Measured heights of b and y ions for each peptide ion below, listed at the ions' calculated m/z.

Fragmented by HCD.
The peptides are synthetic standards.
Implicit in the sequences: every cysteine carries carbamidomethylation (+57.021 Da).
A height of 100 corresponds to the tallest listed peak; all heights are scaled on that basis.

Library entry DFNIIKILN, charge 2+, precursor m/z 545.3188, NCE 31
133.061 42 y1
246.145 6 y2
263.103 71 b2
359.229 7 y3
377.146 100 b3
487.324 43 y4
490.230 46 b4
600.408 81 y5
603.314 23 b5
713.492 16 y6
731.409 7 b6
827.535 25 y7
844.493 55 b7
957.577 10 b8

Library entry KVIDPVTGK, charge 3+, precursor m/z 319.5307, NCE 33
147.113 81 y1
204.134 92 y2
228.171 12 b2
251.155 5 y5^2+
305.182 100 y3
341.255 63 b3
404.250 17 y4
456.282 72 b4
501.303 4 y5
553.334 13 b5

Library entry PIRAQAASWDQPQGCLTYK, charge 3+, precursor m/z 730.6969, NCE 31
147.113 17 y1
211.144 6 b2
283.674 5 b5^2+
310.176 19 y2
319.193 9 b6^2+
354.711 10 b7^2+
367.245 6 b3
398.227 8 b8^2+
411.224 18 y3
438.282 3 b4
483.739 63 y8^2+
491.267 8 b9^2+
524.308 7 y4
548.780 27 b10^2+
566.341 16 b5
612.810 6 b11^2+
637.378 20 b6
661.336 4 b12^2+
684.339 8 y5
708.415 44 b7
725.365 11 b13^2+
741.360 44 y6
795.447 66 b8
869.419 18 y7
966.471 100 y8
981.526 15 b9
1094.530 5 y9
1096.553 44 b10
1209.557 8 y10
1224.612 23 b11

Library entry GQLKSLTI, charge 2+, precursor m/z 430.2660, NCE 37
132.102 88 y1
186.087 100 b2
233.150 38 y2
299.171 23 b3
514.298 13 b5
561.361 11 y5
627.382 6 b6
674.445 6 y6

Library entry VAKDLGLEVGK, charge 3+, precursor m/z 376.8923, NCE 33
147.113 75 y1
171.113 24 b2
204.134 100 y2
303.203 63 y3
414.235 74 b4
432.245 33 y4
479.782 25 y9^2+
527.319 26 b5
584.340 39 b6
602.351 23 y6
715.435 17 y7
830.462 60 y8

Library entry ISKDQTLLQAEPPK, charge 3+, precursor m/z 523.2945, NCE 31
147.113 72 y1
171.113 40 y3^2+
201.123 26 b2
244.166 19 y2
337.179 15 b6^2+
341.218 100 y3
393.721 11 b7^2+
470.261 25 y4
541.298 36 y5
614.333 14 b11^2+
669.357 63 y6
673.352 36 b6
727.896 31 y13^2+
782.441 34 y7
786.436 32 b7

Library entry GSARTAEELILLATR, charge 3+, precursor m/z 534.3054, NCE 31
175.119 9 y1
230.648 1 y4^2+
272.646 1 b6^2+
276.167 9 y2
287.190 5 y5^2+
337.167 2 b7^2+
343.732 2 y6^2+
347.204 52 y3
372.199 2 b4
400.274 1 y7^2+
401.688 13 b8^2+
458.230 25 b9^2+
460.288 84 y4
514.772 9 b10^2+
544.284 3 b6
571.314 2 b11^2+
573.372 100 y5
673.326 9 b7
686.456 28 y6
693.409 3 y12^2+
728.928 1 y13^2+
799.540 4 y7
802.369 45 b8
915.453 54 b9
928.583 1 y8
1028.537 20 b10
1141.621 4 b11

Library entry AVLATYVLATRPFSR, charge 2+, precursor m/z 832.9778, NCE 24
171.113 28 b2
175.119 69 y1
284.197 38 b3
355.234 19 b4
456.282 22 b5
506.272 100 y4
619.345 25 b6
655.864 23 y11^2+
691.383 18 y12^2+
718.413 30 b7
747.925 40 y13^2+
1159.683 51 b11
1490.837 28 b14

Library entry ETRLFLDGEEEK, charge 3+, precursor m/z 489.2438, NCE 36
147.113 26 y1
203.103 1 y3^2+
231.098 4 b2
276.155 37 y2
296.135 1 y5^2+
387.199 61 b3
405.198 24 y3
500.283 31 b4
534.241 10 y4
591.262 82 y5
618.317 3 y10^2+
647.351 77 b5
668.841 4 y11^2+
706.289 100 y6
760.435 6 b6
819.373 17 y7
875.462 3 b7
932.484 4 b8
1061.526 1 b9

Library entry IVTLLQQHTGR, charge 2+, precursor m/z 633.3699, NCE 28
175.119 3 y1
213.160 32 b2
232.140 12 y2
314.207 31 b3
333.188 17 y3
363.686 3 y6^2+
420.228 14 y7^2+
427.292 18 b4
470.247 24 y4
476.770 17 y8^2+
527.294 100 y9^2+
540.376 8 b5
576.828 24 y10^2+
598.306 29 y5
668.434 3 b6
726.364 56 y6
796.493 2 b7
839.448 48 y7
933.552 4 b8
952.532 19 y8
1034.599 3 b9
1053.580 70 y9
1091.621 1 b10
1152.648 3 y10

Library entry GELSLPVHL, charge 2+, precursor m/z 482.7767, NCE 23
132.102 44 y1
187.071 53 b2
269.161 14 y2
300.155 21 b3
389.745 20 y7^2+
465.282 100 y4
578.366 34 y5
665.398 94 y6
778.482 52 y7
833.452 15 b8

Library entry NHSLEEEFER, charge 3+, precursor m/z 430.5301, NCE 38
175.119 85 y1
226.119 8 y3^2+
252.109 100 b2
304.162 46 y2
339.141 52 b3
451.230 77 y3
452.225 33 b4
580.273 35 y4
581.268 25 b5
709.315 17 y5
710.310 10 b6